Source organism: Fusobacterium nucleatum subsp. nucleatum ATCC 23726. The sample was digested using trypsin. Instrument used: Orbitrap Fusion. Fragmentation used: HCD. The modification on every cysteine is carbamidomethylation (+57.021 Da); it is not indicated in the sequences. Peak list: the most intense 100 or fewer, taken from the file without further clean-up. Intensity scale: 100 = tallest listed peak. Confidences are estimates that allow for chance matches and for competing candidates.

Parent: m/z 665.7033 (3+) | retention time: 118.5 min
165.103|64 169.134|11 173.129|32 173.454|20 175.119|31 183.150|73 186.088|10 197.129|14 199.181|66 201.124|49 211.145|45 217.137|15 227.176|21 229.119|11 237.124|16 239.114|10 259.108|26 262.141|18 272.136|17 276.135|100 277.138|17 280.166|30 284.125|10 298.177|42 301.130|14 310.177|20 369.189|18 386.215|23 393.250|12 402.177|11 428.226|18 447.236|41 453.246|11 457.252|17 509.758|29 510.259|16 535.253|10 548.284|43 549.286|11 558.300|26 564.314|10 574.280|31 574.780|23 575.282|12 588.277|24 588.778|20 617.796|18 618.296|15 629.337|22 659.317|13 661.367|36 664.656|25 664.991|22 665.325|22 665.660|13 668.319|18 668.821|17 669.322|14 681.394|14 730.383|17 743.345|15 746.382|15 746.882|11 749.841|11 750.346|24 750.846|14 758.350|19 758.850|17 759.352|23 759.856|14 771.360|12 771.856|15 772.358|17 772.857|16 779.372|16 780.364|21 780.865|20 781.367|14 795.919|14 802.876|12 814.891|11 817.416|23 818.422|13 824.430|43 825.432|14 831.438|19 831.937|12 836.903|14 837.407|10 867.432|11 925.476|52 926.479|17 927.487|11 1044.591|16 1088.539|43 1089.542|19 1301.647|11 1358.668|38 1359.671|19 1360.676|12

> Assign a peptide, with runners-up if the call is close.
1. ILPLSIGGGVYTYLTHYK: very strong, 99%

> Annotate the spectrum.
a2: 199.18
b2: 227.18
int PLS-18: 280.17
int PLS: 298.18
y2: 310.18
int THY: 402.18
y3: 447.24
y4: 548.28
y4 iso1: 549.29
y5: 661.37
y6: 824.43
y6 iso1: 825.43
y7: 925.48
y7 iso1: 926.48
y7 iso2: 927.49
y8: 1088.54
y8 iso1: 1089.54
y11: 1301.65
y12: 1358.67
y12 iso1: 1359.67
y12 iso2: 1360.68

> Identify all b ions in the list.
b2.

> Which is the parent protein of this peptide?
Acyltransferase (HMPREF0397_1939, D5RFF4), residues 237 to 254.

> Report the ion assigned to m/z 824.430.
Peak at m/z 824.430, assigned y6: the last 6 residues (YLTHYK), charge 1+.

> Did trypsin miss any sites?
Missed sites: 0.